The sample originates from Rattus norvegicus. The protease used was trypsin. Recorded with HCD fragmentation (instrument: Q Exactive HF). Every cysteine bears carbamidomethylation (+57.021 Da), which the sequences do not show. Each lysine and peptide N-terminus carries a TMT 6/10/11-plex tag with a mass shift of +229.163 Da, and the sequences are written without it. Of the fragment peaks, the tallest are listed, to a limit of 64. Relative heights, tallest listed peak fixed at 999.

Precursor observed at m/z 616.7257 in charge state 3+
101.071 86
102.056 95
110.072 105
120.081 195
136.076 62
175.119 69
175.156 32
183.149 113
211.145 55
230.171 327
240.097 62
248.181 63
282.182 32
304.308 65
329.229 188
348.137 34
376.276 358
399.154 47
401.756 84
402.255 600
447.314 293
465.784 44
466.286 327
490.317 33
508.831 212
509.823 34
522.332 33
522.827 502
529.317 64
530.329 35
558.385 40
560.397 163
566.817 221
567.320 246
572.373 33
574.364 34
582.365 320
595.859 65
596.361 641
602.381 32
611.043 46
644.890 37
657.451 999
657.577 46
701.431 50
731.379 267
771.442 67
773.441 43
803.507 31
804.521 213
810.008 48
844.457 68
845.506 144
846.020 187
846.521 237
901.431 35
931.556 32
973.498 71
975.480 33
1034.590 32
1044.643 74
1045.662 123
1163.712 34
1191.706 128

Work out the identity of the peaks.
imm(Q) (101.071); imm(F) (120.081); int. PL-CO (183.149); int. PL (211.145); intact tag (230.171); int. PLA (282.182); y4++ (329.229); y1 (376.276); b3++ (402.255); y2 (447.314); b4++ (466.286); b5++ (522.827); y3 (560.397); b6++ (596.361); precursor-NH3+++ (611.043); b7++ (644.890); y4 (657.451); b8++ (701.431); b3 (803.507); y5 (804.521); b4 (931.556); b5 (1044.643); y7 (1045.662); b6 (1191.706)

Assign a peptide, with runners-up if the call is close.
TKDQLFPLAK - secure, 99%

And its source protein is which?
Nitric oxide synthase 1 (Nos1, P29476), residues 350 to 359.

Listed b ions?
b3, b4, b5, b6, b7 and b8.

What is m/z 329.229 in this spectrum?
The peak at m/z 329.229 is the ion y4++, which here means the last 4 residues (PLAK), charge 2+.